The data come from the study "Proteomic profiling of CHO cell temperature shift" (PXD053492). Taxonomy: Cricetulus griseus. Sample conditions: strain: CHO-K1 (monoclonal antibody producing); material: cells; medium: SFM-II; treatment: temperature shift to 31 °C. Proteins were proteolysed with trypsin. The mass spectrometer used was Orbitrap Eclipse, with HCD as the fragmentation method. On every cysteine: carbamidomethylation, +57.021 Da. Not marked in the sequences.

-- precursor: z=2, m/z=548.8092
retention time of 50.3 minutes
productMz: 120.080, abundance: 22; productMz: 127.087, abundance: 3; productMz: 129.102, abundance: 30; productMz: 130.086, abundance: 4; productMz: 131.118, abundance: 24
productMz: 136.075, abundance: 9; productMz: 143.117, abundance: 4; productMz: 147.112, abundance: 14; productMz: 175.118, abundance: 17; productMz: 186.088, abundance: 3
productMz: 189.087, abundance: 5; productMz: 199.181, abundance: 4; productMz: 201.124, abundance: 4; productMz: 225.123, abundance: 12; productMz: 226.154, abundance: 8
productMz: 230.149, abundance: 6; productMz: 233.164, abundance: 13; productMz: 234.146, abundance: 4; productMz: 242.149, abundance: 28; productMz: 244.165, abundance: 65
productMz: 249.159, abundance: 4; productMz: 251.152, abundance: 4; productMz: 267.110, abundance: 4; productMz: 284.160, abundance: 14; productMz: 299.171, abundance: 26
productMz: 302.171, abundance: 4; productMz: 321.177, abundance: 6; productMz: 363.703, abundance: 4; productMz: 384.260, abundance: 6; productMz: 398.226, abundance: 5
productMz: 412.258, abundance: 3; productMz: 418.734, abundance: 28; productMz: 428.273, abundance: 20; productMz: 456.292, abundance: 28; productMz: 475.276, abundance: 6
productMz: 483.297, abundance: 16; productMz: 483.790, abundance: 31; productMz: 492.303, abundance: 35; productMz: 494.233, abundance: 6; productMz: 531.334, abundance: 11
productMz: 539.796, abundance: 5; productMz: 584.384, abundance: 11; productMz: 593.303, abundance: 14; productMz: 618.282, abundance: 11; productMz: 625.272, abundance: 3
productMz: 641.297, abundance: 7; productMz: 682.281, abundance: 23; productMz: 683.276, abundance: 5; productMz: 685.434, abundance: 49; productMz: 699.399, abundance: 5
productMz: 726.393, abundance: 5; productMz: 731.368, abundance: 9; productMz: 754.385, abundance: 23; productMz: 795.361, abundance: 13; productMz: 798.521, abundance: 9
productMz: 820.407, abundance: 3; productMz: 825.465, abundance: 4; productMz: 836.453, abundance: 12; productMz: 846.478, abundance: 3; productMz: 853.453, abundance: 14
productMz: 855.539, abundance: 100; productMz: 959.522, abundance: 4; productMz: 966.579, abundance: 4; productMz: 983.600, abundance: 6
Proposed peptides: {"FLHENLVPK": "firm, 99%"}
Mods: none | Formula: C52H81N13O13 | Theoretical neutral mass: 1095.6077 Da | Precursor mass error: -3.5 ppm | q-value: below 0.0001 | Measured neutral mass: 1095.604 Da | Order not fixed by the main ion series: E4-N5
Labelled peaks:
120.080	imm. F
129.102	y1-18
130.086	y1-17
147.112	y1
226.154	y2-18
233.164	a2
244.165	y2
418.734	y7(2+)
475.276	y8(2+)
494.233	internal-LHEN
641.297	b5
699.399	y6
726.393	a6
754.385	b6
836.453	y7
853.453	b7